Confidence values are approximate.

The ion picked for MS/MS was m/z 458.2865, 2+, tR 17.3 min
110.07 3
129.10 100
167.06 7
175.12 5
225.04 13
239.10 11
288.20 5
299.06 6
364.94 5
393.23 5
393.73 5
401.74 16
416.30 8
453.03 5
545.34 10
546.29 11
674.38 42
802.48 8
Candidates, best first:
1. LKEEIRK: probable
Mods: none; Molecular formula: C40H74N12O12; Monoisotopic mass: 914.5549 Da; Matched intensity: 71%; Observed mass: 914.558 Da
Labelled peaks: 129.10 [y1-H2O+] | 393.23 [y6-NH3++] | 401.74 [y6++] | 416.30 [y3+] | 545.34 [y4+] | 674.38 [y5+] | 802.48 [y6+]

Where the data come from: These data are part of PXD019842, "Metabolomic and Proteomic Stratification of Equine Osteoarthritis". Derived from Equus caballus. Conditions of this sample: material: synovial fluid; extract: ProteoMiner depleted. For digestion, trypsin was used. Spectra were acquired on Q Exactive.